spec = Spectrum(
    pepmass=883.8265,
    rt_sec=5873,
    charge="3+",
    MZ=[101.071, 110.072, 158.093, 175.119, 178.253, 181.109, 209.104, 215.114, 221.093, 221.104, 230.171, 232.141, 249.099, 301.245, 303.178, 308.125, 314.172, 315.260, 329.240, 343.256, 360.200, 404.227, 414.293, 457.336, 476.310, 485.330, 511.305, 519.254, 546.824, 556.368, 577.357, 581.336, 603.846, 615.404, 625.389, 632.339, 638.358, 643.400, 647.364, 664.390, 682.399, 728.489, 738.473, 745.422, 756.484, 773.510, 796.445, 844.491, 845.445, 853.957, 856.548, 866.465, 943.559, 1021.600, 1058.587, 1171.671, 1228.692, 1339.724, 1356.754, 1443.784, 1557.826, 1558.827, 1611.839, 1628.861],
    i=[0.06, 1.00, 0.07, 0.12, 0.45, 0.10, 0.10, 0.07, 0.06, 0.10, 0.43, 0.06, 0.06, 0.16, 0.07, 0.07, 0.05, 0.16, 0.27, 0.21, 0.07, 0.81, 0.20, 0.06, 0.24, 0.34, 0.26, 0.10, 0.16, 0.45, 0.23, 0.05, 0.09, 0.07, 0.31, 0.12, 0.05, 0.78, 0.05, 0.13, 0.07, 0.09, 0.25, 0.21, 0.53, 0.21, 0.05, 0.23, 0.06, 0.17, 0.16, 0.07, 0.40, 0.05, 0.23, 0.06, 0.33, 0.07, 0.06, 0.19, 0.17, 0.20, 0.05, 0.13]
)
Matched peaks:
ion	m/z
imm. Q	101.071
imm. H	110.072
y1-NH3	158.093
y1	175.119
int(HA-CO)	181.109
int(HA)	209.104
y2-NH3	215.114
cleaved tag	230.171
y2	232.141
y3	303.178
int(DVV)	314.172
a1	315.260
b1	343.256
y4	404.227
b2	414.293
a3	457.336
b3	485.330
b8++	511.305
y5	519.254
b9++	546.824
b4	556.368
b10++	603.846
a5	615.404
b5-H2O	625.389
y6	632.339
b11-H2O++	638.358
b5	643.400
b11++	647.364
a6	728.489
b6-H2O	738.473
y7	745.422
b6	756.484
b14++	796.445
y8	844.491
b15-NH3++	845.445
b15++	853.957
y9	943.559
b8	1021.600
y10	1058.587
y11	1171.671
y12	1228.692
y13-NH3	1339.724
y13	1356.754
y14	1443.784
y15	1557.826
y15 M+1	1558.827
y16-NH3	1611.839
y16	1628.861
Leading candidate: [+229.1629]-IAAASLQHANSQGLDVVIIDTAGR [very high, 99%]
Modifications: a TMT 6/10/11-plex tag on the N-terminus
Molecular formula: C111[13C]4H194N33[15N]O37
Calculated mass: 2648.4449 Da
Cleavages seen: 22 of 23
From protein: Signal recognition particle protein (ffh, B8FRL7)
Taxon: Desulfitobacterium hafniense
Observed mass: 2648.458 Da
Order not fixed by the main ion series: Q7-H8

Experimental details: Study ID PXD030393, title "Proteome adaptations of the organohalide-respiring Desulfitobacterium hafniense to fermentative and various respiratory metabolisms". The sample was sourced from Desulfitobacterium hafniense DCB-2. Recorded for this sample: strain: DCB-2; material: cells; extract: OFF-Gel peptide fraction; fraction: 04. The proteins had been digested by trypsin. Instrument = Orbitrap Fusion Lumos; fragmentation = HCD.